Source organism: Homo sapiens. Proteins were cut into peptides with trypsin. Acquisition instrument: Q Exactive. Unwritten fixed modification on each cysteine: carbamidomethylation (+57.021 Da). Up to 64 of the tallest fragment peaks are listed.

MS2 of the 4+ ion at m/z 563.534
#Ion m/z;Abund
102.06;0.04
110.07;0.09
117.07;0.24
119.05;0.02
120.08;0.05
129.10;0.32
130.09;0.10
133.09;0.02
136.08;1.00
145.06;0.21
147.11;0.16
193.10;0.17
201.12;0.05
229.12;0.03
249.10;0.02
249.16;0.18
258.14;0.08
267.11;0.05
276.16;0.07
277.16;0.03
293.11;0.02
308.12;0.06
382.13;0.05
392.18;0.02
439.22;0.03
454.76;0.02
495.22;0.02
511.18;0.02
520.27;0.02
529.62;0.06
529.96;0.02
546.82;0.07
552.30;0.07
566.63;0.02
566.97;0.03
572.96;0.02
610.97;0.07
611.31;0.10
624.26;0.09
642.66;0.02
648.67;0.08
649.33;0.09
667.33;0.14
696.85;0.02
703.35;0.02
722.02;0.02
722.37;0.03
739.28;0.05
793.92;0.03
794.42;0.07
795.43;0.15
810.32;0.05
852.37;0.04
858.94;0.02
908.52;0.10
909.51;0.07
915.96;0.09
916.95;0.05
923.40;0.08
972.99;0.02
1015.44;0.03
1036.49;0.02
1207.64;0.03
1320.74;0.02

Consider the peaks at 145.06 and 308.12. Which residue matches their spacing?
Observed difference: 163.06. Matching residue: tyrosine (Y). Residue mass: 163.06.

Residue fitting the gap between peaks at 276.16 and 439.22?
Measured gap 163.06 versus residue mass 163.06: a match to tyrosine (Y).

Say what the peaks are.
  147.11 y1+
  276.16 y2+
  439.22 y3+
  552.30 y4+
  667.33 y5+
  795.43 y6+
  908.52 y7+
  454.76 y7++
  546.82 y9++
  1207.64 y10+
  1320.74 y11+
  793.92 y13++
  529.62 y13+++
  915.96 y15++
  610.97 y15+++
  648.67 y16+++
  722.02 y18+++
  145.06 b2+
  308.12 b3+
  129.10 y1-H2O+
  130.09 y1-NH3+
  258.14 y2-H2O+
  649.33 y5-H2O+
  117.07 a2+
  201.12 internal ID-CO
  229.12 internal ID
  249.10 internal EH-H2O
  249.16 internal YI-CO
  267.11 internal EH
  277.16 internal YI
  293.11 internal YE
  382.13 internal DEH
  392.18 internal YID
  495.22 internal IDEH
  511.18 internal DEHE
  520.27 internal KDLY
  102.06 immonium E
  110.07 immonium H
  136.08 immonium Y
  611.31 y15+++ iso1

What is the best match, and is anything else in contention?
1. SGYIDEHELDALLKDLYEK (prob. 99%)

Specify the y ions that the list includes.
y1, y2, y3, y4, y5, y6, y7, y9, y10, y11, y13, y15, y16 and y18.

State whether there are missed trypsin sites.
Count: 1. Location: after K14.